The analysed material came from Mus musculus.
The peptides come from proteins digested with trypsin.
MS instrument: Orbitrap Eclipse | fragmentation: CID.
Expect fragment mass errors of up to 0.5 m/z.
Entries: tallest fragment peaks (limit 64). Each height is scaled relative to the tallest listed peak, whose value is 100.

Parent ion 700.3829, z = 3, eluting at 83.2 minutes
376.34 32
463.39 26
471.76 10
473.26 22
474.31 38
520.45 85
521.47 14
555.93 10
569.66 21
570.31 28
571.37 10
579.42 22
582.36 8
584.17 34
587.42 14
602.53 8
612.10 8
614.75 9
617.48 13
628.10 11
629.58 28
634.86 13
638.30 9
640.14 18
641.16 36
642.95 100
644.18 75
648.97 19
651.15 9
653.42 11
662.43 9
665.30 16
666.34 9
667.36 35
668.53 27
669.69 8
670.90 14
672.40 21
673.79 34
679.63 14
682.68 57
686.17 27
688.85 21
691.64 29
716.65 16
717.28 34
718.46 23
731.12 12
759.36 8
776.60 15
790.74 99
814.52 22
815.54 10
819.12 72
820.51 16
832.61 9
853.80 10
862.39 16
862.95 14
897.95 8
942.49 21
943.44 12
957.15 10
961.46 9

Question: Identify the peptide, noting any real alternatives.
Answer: {"(+229.16)-HEIGEFPVFFFGSK(+229.16)": "almost certain"}

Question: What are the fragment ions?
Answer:
  376.34 y1 +K(+229.16)
  463.39 y2 +S
  667.36 y4 +FG
  814.52 y5 +F
  579.42 y8(2+) +PVF
  942.49 b6
  471.76 b6(2+)
  790.74 b11(2+)
  819.12 b12(2+) +G
  520.45 y3 or b7(2+)
  717.28 b10(2+) or y10(2+)
  815.54 y5 iso1
  943.44 b6 iso1

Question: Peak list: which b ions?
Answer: b6, b11 and b12.